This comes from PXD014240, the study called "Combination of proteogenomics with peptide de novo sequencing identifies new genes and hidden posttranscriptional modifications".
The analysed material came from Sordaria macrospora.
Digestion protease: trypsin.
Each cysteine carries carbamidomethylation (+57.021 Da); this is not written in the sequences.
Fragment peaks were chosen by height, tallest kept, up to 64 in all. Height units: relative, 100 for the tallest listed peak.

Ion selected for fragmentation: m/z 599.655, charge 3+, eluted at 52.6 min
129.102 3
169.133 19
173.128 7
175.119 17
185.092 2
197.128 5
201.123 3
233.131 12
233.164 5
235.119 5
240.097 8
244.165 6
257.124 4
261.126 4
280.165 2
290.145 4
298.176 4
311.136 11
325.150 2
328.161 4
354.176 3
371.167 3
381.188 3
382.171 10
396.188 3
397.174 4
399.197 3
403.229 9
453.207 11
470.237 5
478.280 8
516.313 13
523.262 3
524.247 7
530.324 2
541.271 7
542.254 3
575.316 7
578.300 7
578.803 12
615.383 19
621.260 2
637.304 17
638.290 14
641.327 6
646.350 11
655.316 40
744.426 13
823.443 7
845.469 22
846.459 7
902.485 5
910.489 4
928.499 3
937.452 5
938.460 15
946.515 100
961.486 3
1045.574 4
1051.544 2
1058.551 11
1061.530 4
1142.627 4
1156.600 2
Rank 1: QQAAAANPVTTEVLIDR
Conf.: high, 99%
Modified residues: none
Calculated mass: 1795.9428 Da
Intensity explained: 70%
Backbone bonds with an ion: 15 of 16
From protein: Uncharacterized protein (SMACR_02451, A0A8S8ZND1)
Taxon: Sordaria macrospora
Observed mass: 1795.943 Da
Order not fixed by the main ion series: none
Ions assigned: y1 = 175.119 | y2 = 290.145 | y3 = 403.229 | y4 = 516.313 | y5 = 615.383 | y6 = 744.426 | y7 = 845.469 | y8 = 946.515 | y9 = 1045.574 | y10 = 1142.627 | b2 = 257.124 | b3 = 328.161 | b4 = 399.197 | b5 = 470.237 | b6 = 541.271 | b7 = 655.316 | y8-H2O = 928.499 | b2-NH3 = 240.097 | b3-NH3 = 311.136 | b4-H2O = 381.188 | b4-NH3 = 382.171 | b5-NH3 = 453.207 | b6-H2O = 523.262 | b6-NH3 = 524.247 | b7-H2O = 637.304 | b7-NH3 = 638.290 | PV-CO internal = 169.133 | VT-CO internal = 173.128 | PV internal = 197.128 | VT internal = 201.123 | PVT-H2O internal = 280.165 | PVT internal = 298.176 | AANP internal = 354.176
Another precursor seems to contribute: QEGVGAVPPDSLAAESIR [z=3] - b6 = 542.254 | y5 = 575.316 | b7 = 641.327 | y6 = 646.350 | y9 = 961.486 | y10 = 1058.551